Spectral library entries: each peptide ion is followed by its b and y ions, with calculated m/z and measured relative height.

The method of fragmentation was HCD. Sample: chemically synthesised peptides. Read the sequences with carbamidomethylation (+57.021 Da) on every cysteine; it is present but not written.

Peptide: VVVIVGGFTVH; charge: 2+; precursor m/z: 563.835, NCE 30
mass=156.077;height=260 y1
mass=199.144;height=999 b2
mass=255.145;height=110 y2
mass=298.213;height=779 b3
mass=356.193;height=90 y3
mass=358.690;height=30 y7 2+
mass=411.297;height=330 b4
mass=503.261;height=50 y4
mass=560.283;height=130 y5
mass=617.304;height=689 y6
mass=716.373;height=779 y7
mass=829.457;height=490 y8
mass=928.525;height=440 y9
mass=1027.594;height=30 y10

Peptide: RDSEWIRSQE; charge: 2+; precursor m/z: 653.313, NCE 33
mass=148.060;height=150 y1
mass=272.135;height=819 b2
mass=276.119;height=100 y2
mass=337.648;height=60 b5 2+
mass=359.167;height=160 b3
mass=363.151;height=180 y3
mass=472.241;height=889 b7 2+
mass=488.210;height=849 b4
mass=515.757;height=390 b8 2+
mass=519.252;height=160 y4
mass=579.786;height=839 b9 2+
mass=632.336;height=240 y5
mass=674.289;height=929 b5
mass=787.373;height=739 b6
mass=818.416;height=689 y6
mass=947.458;height=190 y7
mass=1034.490;height=999 y8
mass=1149.517;height=549 y9

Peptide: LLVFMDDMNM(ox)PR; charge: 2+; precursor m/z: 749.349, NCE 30
mass=175.119;height=10 y1
mass=227.175;height=999 b2
mass=272.172;height=140 y2
mass=326.244;height=280 b3
mass=419.207;height=40 y3
mass=473.312;height=40 b4
mass=513.196;height=30 y8 2+
mass=533.250;height=90 y4
mass=586.730;height=50 y9 2+
mass=636.265;height=20 y10 2+
mass=664.291;height=120 y5
mass=779.317;height=190 y6
mass=894.344;height=470 y7
mass=1025.385;height=500 y8
mass=1172.453;height=629 y9
mass=1271.522;height=220 y10
mass=1384.606;height=10 y11

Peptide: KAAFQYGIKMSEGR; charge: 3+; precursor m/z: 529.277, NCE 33
mass=175.119;height=457 y1
mass=200.139;height=143 b2
mass=232.140;height=656 y2
mass=271.176;height=57 b3
mass=273.655;height=57 b5 2+
mass=354.179;height=285 y6 2+
mass=361.183;height=114 y3
mass=439.232;height=86 y8 2+
mass=448.215;height=628 y4
mass=520.763;height=314 y9 2+
mass=546.303;height=143 b5
mass=579.255;height=999 y5
mass=584.793;height=200 y10 2+
mass=658.327;height=485 y11 2+
mass=693.845;height=656 y12 2+
mass=707.350;height=656 y6
mass=709.367;height=57 b6
mass=729.364;height=799 y13 2+
mass=766.388;height=143 b7
mass=820.435;height=114 y7
mass=877.456;height=428 y8
mass=879.472;height=143 b8
mass=1040.519;height=342 y9
mass=1168.578;height=86 y10

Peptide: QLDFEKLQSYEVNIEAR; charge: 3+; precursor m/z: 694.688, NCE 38
mass=175.119;height=583 y1
mass=188.103;height=21 y3 2+
mass=242.150;height=208 b2
mass=246.156;height=999 y2
mass=357.177;height=177 b3
mass=375.199;height=375 y3
mass=488.283;height=312 y4
mass=602.326;height=999 y5
mass=701.394;height=895 y6
mass=725.388;height=31 y12 2+
mass=761.383;height=21 b6
mass=830.437;height=739 y7
mass=874.467;height=42 b7
mass=977.499;height=21 y16 2+
mass=993.500;height=323 y8
mass=1080.532;height=635 y9
mass=1208.591;height=343 y10
mass=1321.675;height=250 y11
mass=1449.770;height=31 y12

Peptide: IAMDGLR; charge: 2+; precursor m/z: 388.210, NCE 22
mass=175.119;height=30 y1
mass=185.128;height=380 b2
mass=296.150;height=60 y5 2+
mass=345.224;height=160 y3
mass=460.251;height=200 y4
mass=591.292;height=999 y5
mass=662.329;height=719 y6

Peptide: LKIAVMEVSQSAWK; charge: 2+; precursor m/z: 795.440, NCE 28
mass=147.113;height=97 y1
mass=242.186;height=644 b2
mass=333.192;height=161 y2
mass=355.270;height=387 b3
mass=404.229;height=64 y3
mass=426.307;height=193 b4
mass=491.261;height=129 y4
mass=525.376;height=322 b5
mass=619.320;height=97 y5
mass=656.416;height=161 b6
mass=706.352;height=354 y6
mass=738.898;height=258 y13 2+
mass=785.459;height=97 b7
mass=805.420;height=258 y7
mass=884.527;height=129 b8
mass=934.463;height=419 y8
mass=971.559;height=32 b9
mass=1065.503;height=999 y9
mass=1099.618;height=32 b10
mass=1164.572;height=580 y10
mass=1235.609;height=870 y11
mass=1257.687;height=64 b12
mass=1348.693;height=774 y12
mass=1443.766;height=32 b13

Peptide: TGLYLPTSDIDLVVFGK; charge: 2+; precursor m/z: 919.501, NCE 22
mass=204.134;height=50 y2
mass=272.160;height=180 b3
mass=351.203;height=90 y3
mass=435.224;height=380 b4
mass=450.271;height=100 y4
mass=503.284;height=70 y9 2+
mass=548.308;height=779 b5
mass=645.361;height=20 b6
mass=645.851;height=130 y12 2+
mass=662.424;height=20 y6
mass=702.393;height=100 y13 2+
mass=746.408;height=10 b7
mass=777.451;height=20 y7
mass=783.924;height=30 y14 2+
mass=833.440;height=10 b8
mass=840.466;height=20 y15 2+
mass=890.535;height=10 y8
mass=1005.562;height=20 y9
mass=1092.594;height=20 y10
mass=1193.641;height=20 y11
mass=1290.694;height=999 y12
mass=1388.731;height=20 b13
mass=1403.778;height=100 y13
mass=1487.799;height=20 b14
mass=1566.841;height=20 y14

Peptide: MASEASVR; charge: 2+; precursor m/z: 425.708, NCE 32
mass=175.119;height=180 y1
mass=203.085;height=260 b2
mass=274.187;height=40 y2
mass=290.117;height=40 b3
mass=324.669;height=10 y6 2+
mass=361.219;height=140 y3
mass=432.257;height=490 y4
mass=561.299;height=180 y5
mass=648.331;height=999 y6
mass=719.368;height=500 y7

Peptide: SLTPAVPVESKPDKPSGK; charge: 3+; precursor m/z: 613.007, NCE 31
mass=147.113;height=20 y1
mass=201.123;height=559 b2
mass=204.134;height=20 y2
mass=291.166;height=10 y3
mass=302.171;height=220 b3
mass=364.701;height=50 y7 2+
mass=388.219;height=120 y4
mass=472.264;height=50 y9 2+
mass=516.314;height=110 y5
mass=536.785;height=30 y10 2+
mass=586.320;height=30 y11 2+
mass=631.341;height=10 y6
mass=634.846;height=999 y12 2+
mass=684.380;height=220 y13 2+
mass=719.899;height=160 y14 2+
mass=728.394;height=300 y7
mass=768.425;height=569 y15 2+
mass=818.949;height=130 y16 2+
mass=856.489;height=20 y8
mass=943.521;height=50 y9
mass=1072.563;height=40 y10
mass=1171.632;height=20 y11
mass=1268.684;height=260 y12